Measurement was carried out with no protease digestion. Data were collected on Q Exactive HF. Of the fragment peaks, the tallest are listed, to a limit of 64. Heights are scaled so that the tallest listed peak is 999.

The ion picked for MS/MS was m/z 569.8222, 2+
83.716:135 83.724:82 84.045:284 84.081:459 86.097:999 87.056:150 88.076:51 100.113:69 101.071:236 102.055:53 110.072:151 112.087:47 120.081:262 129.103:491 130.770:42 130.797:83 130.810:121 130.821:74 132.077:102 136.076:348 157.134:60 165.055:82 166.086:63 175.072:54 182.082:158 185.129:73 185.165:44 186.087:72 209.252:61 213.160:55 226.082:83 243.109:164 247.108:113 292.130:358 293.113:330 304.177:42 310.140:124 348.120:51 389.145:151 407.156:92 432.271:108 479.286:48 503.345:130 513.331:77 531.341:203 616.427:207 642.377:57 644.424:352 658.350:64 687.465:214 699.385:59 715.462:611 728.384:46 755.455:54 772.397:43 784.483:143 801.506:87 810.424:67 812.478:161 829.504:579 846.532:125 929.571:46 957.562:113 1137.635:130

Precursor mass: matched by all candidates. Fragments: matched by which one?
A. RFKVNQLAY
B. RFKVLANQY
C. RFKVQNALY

B (RFKVLANQY). Matches among the b and y ions: 6 for A, 10 for B and 6 for C.

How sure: 99%
Assignments:
* 84.045 = imm. Q-NH3
* 84.081 = imm. K-NH3
* 86.097 = imm. L/I
* 87.056 = imm. N
* 101.071 = imm. Q
* 112.087 = imm. R-NH3
* 120.081 = imm. F
* 136.076 = imm. Y
* 157.134 = internal-LA-CO
* 182.082 = y1
* 185.129 = internal-LA
* 185.165 = internal-VL-CO
* 186.087 = internal-AN
* 213.160 = internal-VL
* 243.109 = internal-NQ
* 292.130 = y2-H2O
* 293.113 = y2-NH3
* 304.177 = b2
* 310.140 = y2
* 407.156 = y3-NH3
* 432.271 = b3
* 479.286 = b8++
* 503.345 = a4
* 513.331 = b4-H2O
* 531.341 = b4
* 616.427 = a5
* 644.424 = b5
* 687.465 = a6
* 715.462 = b6
* 801.506 = a7
* 812.478 = b7-NH3
* 829.504 = b7
* 929.571 = a8
* 957.562 = b8